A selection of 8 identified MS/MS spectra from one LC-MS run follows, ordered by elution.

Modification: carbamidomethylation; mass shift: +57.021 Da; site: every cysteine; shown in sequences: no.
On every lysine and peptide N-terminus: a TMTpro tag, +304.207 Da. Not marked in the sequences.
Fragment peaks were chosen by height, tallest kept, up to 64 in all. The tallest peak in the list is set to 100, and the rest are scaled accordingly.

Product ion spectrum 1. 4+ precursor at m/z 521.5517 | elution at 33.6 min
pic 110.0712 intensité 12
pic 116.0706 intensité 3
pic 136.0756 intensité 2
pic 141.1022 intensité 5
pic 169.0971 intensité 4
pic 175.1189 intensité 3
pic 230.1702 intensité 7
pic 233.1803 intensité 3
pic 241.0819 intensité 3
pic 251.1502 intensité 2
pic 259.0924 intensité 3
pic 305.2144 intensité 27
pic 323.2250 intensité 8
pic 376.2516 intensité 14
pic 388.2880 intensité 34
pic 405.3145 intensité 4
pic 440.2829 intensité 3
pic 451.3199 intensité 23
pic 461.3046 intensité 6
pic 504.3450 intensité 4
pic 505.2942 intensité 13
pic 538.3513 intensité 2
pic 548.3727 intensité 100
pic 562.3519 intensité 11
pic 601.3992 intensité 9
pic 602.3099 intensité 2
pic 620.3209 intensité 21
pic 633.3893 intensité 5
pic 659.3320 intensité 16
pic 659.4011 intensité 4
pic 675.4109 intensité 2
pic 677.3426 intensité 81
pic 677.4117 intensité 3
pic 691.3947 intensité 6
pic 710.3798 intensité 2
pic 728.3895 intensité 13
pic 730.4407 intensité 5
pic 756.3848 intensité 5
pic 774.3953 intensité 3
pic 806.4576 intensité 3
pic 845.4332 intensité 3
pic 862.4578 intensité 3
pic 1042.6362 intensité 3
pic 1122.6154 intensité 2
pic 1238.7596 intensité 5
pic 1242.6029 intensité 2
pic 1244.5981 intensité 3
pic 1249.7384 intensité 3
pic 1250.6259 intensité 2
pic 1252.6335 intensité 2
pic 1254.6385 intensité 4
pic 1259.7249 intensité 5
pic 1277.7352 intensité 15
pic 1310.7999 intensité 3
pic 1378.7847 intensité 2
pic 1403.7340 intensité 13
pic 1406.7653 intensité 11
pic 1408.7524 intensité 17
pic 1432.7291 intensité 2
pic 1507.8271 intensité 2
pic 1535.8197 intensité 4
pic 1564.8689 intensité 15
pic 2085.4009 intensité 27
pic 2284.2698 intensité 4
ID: AEDGPAKEEPK
Confidence in the match: 0.99
Measured neutral mass: 2082.178 Da; Stretches of unproven order: none
Peak identities:
* 548.3727 = y(2)
* 677.3426 = b(4)
* 305.2144 = whole tag
* 451.3199 = y(1)
* 620.3209 = b(3)
* 659.3320 = b(4)-H2O
* 1277.7352 = b(7)
* 376.2516 = b(1)
* 505.2942 = b(2)
* 562.3519 = int KE
* 1406.7653 = b(8)
* 601.3992 = int PAK
* 691.3947 = int KEE
* 756.3848 = b(5)-H2O
* 1238.7596 = y(5)
* 1259.7249 = b(7)-H2O
* 730.4407 = int PAKE
* 141.1022 = int PA-CO
* 633.3893 = int AKE
* 1535.8197 = b(9)
* 504.3450 = int AK
* 169.0971 = int PA
* 659.4011 = y(3)-H2O
* 774.3953 = b(5)
* 1249.7384 = a(7)
* 806.4576 = y(4)
* 845.4332 = b(6)
* 241.0819 = int EE-H2O
* 259.0924 = int EE
* 677.4117 = y(3)
* 602.3099 = b(3)-H2O
* 1378.7847 = a(8)
* 1507.8271 = a(9)

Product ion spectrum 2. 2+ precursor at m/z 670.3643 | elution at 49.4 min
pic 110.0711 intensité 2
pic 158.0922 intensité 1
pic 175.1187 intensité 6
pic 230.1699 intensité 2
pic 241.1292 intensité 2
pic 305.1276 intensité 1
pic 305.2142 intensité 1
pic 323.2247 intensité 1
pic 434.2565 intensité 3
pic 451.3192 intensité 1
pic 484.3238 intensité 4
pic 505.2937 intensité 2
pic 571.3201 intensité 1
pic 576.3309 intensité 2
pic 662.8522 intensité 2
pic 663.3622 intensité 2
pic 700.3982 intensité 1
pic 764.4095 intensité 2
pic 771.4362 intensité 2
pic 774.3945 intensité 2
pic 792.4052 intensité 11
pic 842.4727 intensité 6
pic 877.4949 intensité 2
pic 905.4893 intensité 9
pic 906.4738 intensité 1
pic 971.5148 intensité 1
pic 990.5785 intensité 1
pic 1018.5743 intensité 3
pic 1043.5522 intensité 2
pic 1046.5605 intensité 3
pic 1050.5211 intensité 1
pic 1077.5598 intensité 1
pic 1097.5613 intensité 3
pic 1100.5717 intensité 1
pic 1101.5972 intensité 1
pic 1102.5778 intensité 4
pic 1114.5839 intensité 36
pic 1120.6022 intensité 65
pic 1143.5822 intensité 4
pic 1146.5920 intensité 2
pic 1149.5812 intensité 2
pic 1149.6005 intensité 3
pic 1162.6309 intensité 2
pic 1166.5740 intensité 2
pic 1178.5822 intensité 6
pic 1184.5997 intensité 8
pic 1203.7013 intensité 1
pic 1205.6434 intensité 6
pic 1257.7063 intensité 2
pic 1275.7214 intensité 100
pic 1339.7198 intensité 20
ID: EAASELLM(+15.99)R
Confidence in the match: 0.90
Measured neutral mass: 1338.714 Da; Stretches of unproven order: none
Peak identities:
* 1339.7198 = p
* 792.4052 = b(5)
* 905.4893 = b(6)
* 842.4727 = y(8)-CH4SO
* 175.1187 = y(1)
* 484.3238 = y(4)-CH4SO
* 1018.5743 = b(7)
* 434.2565 = b(1)
* 576.3309 = b(3)
* 663.3622 = b(4)
* 774.3945 = b(5)-H2O
* 877.4949 = a(6)
* 764.4095 = a(5)
* 771.4362 = y(7)-CH4SO
* 505.2937 = b(2)
* 906.4738 = y(8)
* 990.5785 = a(7)
* 158.0922 = y(1)-NH3
* 305.2142 = whole tag
* 305.1276 = y(2)-NH3
* 700.3982 = y(6)-CH4SO

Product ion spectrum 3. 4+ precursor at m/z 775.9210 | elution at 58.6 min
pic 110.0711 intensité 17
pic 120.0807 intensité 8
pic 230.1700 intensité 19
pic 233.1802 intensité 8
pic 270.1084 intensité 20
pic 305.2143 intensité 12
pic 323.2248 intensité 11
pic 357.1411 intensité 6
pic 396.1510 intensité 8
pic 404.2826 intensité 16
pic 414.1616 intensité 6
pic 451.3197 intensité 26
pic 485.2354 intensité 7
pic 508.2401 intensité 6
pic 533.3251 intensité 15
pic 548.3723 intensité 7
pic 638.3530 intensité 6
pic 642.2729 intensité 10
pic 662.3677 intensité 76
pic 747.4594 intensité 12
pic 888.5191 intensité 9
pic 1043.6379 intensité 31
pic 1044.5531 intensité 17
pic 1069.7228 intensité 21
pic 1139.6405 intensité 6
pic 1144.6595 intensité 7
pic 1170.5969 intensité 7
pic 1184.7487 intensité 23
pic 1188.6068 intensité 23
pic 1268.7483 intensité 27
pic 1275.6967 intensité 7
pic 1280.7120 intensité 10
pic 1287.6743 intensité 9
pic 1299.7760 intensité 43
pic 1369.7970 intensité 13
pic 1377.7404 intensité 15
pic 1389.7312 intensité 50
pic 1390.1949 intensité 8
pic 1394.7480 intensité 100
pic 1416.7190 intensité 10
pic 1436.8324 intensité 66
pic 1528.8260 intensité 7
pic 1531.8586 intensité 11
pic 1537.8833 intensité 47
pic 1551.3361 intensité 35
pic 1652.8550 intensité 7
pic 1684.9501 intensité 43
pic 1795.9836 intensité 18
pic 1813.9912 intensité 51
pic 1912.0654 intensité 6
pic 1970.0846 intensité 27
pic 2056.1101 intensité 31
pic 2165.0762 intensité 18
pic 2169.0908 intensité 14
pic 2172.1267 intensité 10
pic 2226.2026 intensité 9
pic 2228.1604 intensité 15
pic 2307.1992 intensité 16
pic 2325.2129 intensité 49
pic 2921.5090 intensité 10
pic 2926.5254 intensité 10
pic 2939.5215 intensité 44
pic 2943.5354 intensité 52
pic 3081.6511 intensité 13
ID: VEELPGDSGVEFTHDDSVKK
Confidence in the match: 0.99
Measured neutral mass: 3099.655 Da; Stretches of unproven order: L4-G6, S17-K19
Peak identities:
* 662.3677 = b(3)
* 1436.8324 = y(7)
* 1813.9912 = y(10)
* 1537.8833 = y(8)
* 1299.7760 = y(6)
* 1684.9501 = y(9)
* 1970.0846 = y(12)
* 451.3197 = y(1)
* 1184.7487 = y(5)
* 1188.6068 = b(9)
* 1069.7228 = y(4)
* 270.1084 = int PGD
* 1795.9836 = y(10)-H2O
* 1044.5531 = b(7)
* 110.0711 = imm. H
* 404.2826 = b(1)
* 533.3251 = b(2)
* 305.2143 = whole tag
* 2172.1267 = y(14)
* 1416.7190 = b(11)
* 1287.6743 = b(10)
* 120.0807 = imm. F
* 1170.5969 = b(9)-H2O
* 638.3530 = y(11)(3+)
* 357.1411 = int PGDS
* 414.1616 = int PGDSG

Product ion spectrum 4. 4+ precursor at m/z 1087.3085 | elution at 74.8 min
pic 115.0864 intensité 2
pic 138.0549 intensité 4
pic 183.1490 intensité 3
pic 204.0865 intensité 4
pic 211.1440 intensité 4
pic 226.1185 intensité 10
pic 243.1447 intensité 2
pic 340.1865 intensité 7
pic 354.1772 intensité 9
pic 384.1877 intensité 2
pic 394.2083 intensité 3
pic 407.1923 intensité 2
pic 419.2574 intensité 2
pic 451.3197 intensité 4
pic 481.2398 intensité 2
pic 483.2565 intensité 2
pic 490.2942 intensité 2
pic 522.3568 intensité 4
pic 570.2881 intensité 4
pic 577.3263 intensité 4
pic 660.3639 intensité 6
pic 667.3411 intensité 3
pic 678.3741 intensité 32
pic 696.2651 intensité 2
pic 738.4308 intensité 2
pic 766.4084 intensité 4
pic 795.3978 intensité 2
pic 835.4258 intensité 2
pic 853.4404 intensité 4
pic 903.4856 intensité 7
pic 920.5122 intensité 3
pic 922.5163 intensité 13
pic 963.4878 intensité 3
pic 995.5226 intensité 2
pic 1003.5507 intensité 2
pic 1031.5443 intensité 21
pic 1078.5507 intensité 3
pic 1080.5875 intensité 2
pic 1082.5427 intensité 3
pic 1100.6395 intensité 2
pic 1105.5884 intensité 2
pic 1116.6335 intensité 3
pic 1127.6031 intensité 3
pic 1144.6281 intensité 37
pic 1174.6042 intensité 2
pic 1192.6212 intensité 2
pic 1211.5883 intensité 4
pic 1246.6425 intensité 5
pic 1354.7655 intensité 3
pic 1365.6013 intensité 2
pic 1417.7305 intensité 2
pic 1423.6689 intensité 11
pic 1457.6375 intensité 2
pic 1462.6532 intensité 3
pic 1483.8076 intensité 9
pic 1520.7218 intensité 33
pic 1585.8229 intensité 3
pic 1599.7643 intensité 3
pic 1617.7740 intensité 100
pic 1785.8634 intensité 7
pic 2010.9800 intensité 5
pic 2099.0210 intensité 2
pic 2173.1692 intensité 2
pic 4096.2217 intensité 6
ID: NASTPQQLPLEPVSPTGQVSPQPAPPPDECPSSEAK
Confidence in the match: 0.99
Measured neutral mass: 4345.205 Da; Stretches of unproven order: P5-Q6, P9-L10, P12-S20, P21-Q22, P23-A24, P27-D28, P31-S32, S33-E34
Peak identities:
* 1617.7740 = y(12)
* 1144.6281 = b(8)
* 1520.7218 = y(11)
* 678.3741 = b(4)
* 1031.5443 = b(7)
* 922.5163 = y(6)
* 1423.6689 = y(10)
* 226.1185 = int PQ
* 1483.8076 = b(11)
* 354.1772 = int PQQ
* 903.4856 = b(6)
* 1785.8634 = y(14)
* 340.1865 = int PLE
* 660.3639 = b(4)-H2O
* 2010.9800 = y(16)
* 1211.5883 = y(8)
* 522.3568 = y(2)
* 577.3263 = b(3)
* 451.3197 = y(1)
* 570.2881 = int PTGQVS
* 211.1440 = int LP
* 1127.6031 = b(8)-NH3
* 1082.5427 = y(7)
* 183.1490 = int LP-CO
* 1599.7643 = y(12)-H2O
* 394.2083 = int PQPA
* 1354.7655 = b(10)
* 1116.6335 = a(8)
* 490.2942 = b(2)
* 738.4308 = y(4)
* 384.1877 = int PTGQ
* 696.2651 = int PPPDEC
* 1003.5507 = a(7)
* 483.2565 = int PTGQV
* 407.1923 = int PPPD
* 419.2574 = b(1)

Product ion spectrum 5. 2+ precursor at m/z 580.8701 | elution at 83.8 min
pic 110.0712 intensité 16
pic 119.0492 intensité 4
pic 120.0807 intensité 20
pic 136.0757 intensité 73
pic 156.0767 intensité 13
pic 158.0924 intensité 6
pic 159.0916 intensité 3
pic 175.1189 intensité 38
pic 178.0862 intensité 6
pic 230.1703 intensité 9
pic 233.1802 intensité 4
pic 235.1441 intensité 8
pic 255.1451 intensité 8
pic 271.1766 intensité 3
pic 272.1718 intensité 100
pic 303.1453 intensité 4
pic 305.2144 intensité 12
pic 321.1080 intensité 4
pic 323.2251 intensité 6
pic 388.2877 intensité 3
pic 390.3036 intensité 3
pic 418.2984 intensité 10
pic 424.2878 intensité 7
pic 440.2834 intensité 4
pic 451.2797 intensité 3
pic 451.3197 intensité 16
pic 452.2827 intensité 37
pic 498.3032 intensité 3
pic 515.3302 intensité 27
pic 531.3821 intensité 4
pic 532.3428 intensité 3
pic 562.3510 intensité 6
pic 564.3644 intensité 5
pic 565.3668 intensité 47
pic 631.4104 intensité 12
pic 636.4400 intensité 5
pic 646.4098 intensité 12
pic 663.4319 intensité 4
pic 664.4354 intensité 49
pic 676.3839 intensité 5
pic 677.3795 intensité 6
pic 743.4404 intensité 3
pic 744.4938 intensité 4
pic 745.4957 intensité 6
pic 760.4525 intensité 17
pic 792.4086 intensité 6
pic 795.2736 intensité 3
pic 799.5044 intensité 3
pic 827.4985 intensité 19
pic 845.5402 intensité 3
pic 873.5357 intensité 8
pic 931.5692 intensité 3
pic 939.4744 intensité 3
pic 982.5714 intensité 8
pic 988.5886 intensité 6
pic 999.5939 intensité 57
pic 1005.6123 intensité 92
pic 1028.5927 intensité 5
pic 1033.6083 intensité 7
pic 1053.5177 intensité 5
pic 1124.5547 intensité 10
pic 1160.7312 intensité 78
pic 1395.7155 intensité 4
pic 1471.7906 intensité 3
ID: LLDNLLR
Confidence in the match: 0.90
Measured neutral mass: 1159.726 Da; Stretches of unproven order: none
Peak identities:
* 1160.7312 = p
* 175.1189 = y(1)
* 515.3302 = y(4)
* 760.4525 = b(4)
* 646.4098 = b(3)
* 305.2144 = whole tag
* 418.2984 = b(1)
* 873.5357 = b(5)
* 158.0924 = y(1)-NH3
* 531.3821 = b(2)
* 743.4404 = y(6)
* 498.3032 = y(4)-NH3
* 271.1766 = y(2)-NH3
* 845.5402 = a(5)
* 390.3036 = a(1)

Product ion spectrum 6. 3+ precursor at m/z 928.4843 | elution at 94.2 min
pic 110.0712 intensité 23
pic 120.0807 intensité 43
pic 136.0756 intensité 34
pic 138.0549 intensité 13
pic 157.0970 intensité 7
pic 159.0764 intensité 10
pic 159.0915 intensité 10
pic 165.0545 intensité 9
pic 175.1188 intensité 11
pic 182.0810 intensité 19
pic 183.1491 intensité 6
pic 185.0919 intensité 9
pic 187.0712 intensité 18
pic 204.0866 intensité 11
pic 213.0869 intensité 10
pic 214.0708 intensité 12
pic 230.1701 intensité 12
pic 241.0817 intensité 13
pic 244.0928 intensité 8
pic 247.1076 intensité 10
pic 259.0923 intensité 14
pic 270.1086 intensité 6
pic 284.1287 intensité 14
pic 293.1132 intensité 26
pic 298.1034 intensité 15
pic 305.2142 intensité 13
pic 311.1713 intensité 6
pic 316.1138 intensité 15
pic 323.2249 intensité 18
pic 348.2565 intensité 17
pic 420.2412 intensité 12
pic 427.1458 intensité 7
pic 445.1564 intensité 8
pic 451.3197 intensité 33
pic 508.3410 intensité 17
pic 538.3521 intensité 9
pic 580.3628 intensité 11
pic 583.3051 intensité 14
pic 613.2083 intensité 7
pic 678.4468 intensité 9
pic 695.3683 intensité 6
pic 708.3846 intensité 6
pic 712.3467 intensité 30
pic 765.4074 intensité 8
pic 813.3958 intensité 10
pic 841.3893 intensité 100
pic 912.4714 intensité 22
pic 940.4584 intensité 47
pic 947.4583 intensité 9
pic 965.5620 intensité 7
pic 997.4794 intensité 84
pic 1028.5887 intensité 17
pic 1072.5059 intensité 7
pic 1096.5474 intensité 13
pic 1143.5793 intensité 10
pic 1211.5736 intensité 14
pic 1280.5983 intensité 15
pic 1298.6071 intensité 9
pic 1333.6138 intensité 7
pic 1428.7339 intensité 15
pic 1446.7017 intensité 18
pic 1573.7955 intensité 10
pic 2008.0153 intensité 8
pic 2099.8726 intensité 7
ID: STSQGFCFNILCVGETGIGK
Confidence in the match: 0.99
Measured neutral mass: 2782.431 Da; Stretches of unproven order: S1-Q4, F8-N9, L11-V13, G14-T16, G17-I18
Peak identities:
* 120.0807 = imm. F
* 451.3197 = y(1)
* 912.4714 = b(6)
* 1446.7017 = b(10)
* 508.3410 = y(2)
* 305.2142 = whole tag
* 678.4468 = y(4)
* 765.4074 = b(5)
* 965.5620 = y(7)
* 1333.6138 = b(9)
* 1072.5059 = b(7)
* 708.3846 = b(4)

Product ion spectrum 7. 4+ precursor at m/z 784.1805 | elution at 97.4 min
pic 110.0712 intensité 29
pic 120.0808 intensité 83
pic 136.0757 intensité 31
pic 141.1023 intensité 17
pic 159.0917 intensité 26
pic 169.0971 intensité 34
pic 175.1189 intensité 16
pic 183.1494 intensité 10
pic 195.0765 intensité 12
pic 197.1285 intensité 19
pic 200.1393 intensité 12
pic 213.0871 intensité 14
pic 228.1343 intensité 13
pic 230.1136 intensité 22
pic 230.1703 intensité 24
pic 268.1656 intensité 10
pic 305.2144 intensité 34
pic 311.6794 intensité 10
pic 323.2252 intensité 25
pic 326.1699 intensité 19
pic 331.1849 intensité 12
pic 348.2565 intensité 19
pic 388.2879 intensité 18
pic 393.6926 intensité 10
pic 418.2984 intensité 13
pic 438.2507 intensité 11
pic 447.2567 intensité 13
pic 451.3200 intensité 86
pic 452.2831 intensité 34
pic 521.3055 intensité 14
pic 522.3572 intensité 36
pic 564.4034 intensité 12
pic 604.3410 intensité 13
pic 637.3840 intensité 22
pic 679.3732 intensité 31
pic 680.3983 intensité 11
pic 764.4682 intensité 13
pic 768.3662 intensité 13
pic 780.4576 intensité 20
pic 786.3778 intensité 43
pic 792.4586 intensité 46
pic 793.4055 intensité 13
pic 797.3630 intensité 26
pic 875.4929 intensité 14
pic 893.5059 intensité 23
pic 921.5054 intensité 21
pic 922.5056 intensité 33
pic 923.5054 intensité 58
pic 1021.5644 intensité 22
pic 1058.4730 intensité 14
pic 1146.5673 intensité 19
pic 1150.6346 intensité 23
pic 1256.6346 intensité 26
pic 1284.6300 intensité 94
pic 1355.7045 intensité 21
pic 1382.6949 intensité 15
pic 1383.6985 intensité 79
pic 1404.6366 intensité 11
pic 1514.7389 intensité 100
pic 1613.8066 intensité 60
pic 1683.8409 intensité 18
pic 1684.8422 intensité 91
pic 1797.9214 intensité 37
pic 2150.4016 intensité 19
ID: GDLSGHFEHVMVALITAPAVFDAK
Confidence in the match: 0.90
Measured neutral mass: 3132.693 Da; Stretches of unproven order: G1-H9, I15-F21
Peak identities:
* 1514.7389 = b(11)
* 1284.6300 = b(9)
* 1684.8422 = b(13)
* 451.3200 = y(1)
* 120.0808 = imm. F
* 1383.6985 = b(10)
* 1613.8066 = b(12)
* 1797.9214 = b(14)
* 522.3572 = y(2)
* 169.0971 = int AP
* 305.2144 = whole tag
* 110.0712 = imm. H
* 1256.6346 = a(9)
* 637.3840 = y(3)
* 1355.7045 = a(10)
* 141.1023 = int AP-CO
* 268.1656 = int PAV

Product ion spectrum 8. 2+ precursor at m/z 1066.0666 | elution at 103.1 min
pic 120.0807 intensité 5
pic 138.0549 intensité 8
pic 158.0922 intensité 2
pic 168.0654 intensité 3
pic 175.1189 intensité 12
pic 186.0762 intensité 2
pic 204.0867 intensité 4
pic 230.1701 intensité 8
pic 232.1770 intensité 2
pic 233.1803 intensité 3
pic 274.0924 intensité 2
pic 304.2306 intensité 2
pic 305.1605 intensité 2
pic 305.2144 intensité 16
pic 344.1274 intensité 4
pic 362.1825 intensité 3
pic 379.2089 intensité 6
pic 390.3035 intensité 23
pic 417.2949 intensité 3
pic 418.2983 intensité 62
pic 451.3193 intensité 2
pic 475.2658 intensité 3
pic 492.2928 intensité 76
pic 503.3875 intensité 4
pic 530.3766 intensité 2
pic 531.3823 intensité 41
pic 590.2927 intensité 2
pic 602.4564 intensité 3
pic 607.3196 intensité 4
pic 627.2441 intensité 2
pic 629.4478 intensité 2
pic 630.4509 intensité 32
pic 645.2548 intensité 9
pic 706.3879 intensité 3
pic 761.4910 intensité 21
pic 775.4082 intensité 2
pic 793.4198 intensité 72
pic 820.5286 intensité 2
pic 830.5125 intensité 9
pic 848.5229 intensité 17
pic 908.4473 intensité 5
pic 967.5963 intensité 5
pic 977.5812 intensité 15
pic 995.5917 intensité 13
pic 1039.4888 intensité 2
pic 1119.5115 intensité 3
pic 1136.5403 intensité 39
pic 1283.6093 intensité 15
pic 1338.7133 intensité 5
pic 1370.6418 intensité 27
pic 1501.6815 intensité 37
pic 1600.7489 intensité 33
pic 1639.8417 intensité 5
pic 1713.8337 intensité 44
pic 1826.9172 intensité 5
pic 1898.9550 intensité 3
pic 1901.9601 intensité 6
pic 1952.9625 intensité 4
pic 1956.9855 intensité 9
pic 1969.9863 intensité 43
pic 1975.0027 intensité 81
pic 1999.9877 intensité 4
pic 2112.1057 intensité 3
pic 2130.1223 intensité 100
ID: IIVMSFPMDSVDIGFR
Confidence in the match: 0.99
Measured neutral mass: 2130.119 Da; Stretches of unproven order: G14-F15
Peak identities:
* 492.2928 = y(4)
* 793.4198 = y(7)
* 418.2983 = b(1)
* 1713.8337 = y(15)
* 531.3823 = b(2)
* 1136.5403 = y(10)
* 1501.6815 = y(13)
* 1600.7489 = y(14)
* 630.4509 = b(3)
* 1370.6418 = y(12)
* 390.3035 = a(1)
* 761.4910 = b(4)
* 848.5229 = b(5)
* 305.2144 = whole tag
* 1283.6093 = y(11)
* 977.5812 = b(6)-H2O
* 995.5917 = b(6)
* 175.1189 = y(1)
* 830.5125 = b(5)-H2O
* 645.2548 = int PMDSVD
* 379.2089 = y(3)
* 967.5963 = a(6)
* 908.4473 = y(8)
* 1639.8417 = b(12)
* 120.0807 = imm. F
* 1338.7133 = b(9)
* 344.1274 = int PMD
* 607.3196 = y(5)
* 503.3875 = a(2)
* 362.1825 = y(3)-NH3
* 602.4564 = a(3)
* 475.2658 = y(4)-NH3
* 706.3879 = y(6)
* 1119.5115 = y(10)-NH3
* 590.2927 = y(5)-NH3
* 158.0922 = y(1)-NH3
* 1039.4888 = y(9)
* 305.1605 = y(2)-NH3
* 775.4082 = y(7)-H2O
* 820.5286 = a(5)

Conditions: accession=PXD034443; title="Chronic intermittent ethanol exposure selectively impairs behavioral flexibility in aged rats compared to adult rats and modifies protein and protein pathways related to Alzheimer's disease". Species: Rattus norvegicus. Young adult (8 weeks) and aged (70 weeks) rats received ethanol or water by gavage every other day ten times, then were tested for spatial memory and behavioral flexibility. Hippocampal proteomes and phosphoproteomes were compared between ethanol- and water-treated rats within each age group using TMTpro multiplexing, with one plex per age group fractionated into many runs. The sample: material: hippocampus; time: young adult (8 weeks old at start); tmt mix: ethanol gavage and water gavage rats; fraction: 17. The proteins were cleaved with trypsin. Data acquired on Q Exactive HF.